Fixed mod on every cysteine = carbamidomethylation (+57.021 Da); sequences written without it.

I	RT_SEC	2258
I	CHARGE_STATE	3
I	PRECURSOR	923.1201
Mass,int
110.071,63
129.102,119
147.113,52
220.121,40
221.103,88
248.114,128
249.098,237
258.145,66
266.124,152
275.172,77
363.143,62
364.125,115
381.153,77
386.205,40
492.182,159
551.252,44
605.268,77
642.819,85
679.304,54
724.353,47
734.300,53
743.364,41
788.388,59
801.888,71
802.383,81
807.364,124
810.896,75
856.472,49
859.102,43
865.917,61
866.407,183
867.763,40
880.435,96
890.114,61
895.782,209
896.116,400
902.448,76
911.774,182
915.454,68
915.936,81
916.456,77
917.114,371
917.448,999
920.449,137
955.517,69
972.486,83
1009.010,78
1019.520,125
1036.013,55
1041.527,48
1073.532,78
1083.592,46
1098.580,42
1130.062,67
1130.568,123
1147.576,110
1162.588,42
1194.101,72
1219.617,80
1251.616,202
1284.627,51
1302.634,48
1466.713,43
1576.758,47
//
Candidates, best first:
* QHDQLEAQKLEYHQVIQQM(+15.99)EQK 0.99
Formula: C118H187N35O40S
Calculated monoisotopic mass: 2766.3395 Da
Precursor mass error: -0.4 ppm
Matched intensity: 80%
From protein: Nucleobindin-2 (NUCB2, P80303)
Protein positions: 378-399
Organism: Homo sapiens
Order not shown by the fragments: A7-L10, M19-E20
Peak identities:
H immonium 110.071
y1-H2O 129.102
y1 147.113
b2-H2O 248.114
b2-NH3 249.098
y2-NH3 258.145
b2 266.124
y2 275.172
b3-H2O 363.143
b3-NH3 364.125
b3 381.153
y3-H2O 386.205
b4-NH3 492.182
y4 551.252
b5-NH3 605.268
y10++ 642.819
y5 679.304
y11++ 724.353
b6-NH3 734.300
y6-CH4SO 743.364
b13-H2O++ 801.888
b13-NH3++ 802.383
y6 807.364
b13++ 810.896
b14-H2O++ 865.917
b14-NH3++ 866.407
y21+++ 880.435
y7-H2O 902.448
b15-H2O++ 915.454
b15-NH3++ 915.936
prec-H2O+++ 917.114
prec-NH3+++ 917.448
y7 920.449
y8-CH4SO 955.517
b16-NH3++ 972.486
y16++ 1009.010
y8 1019.520
b17-H2O++ 1036.013
y17-CH4SO++ 1041.527
y17++ 1073.532
y18++ 1130.062
y9-NH3 1130.568
y9 1147.576
y19++ 1194.101
y20-CH4SO++ 1219.617
y20++ 1251.616
y10 1284.627
b11-H2O 1302.634
b12-NH3 1466.713
y12 1576.758

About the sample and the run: The sample comes from Homo sapiens. Proteins were proteolysed with trypsin. The experiment used HCD for fragmentation.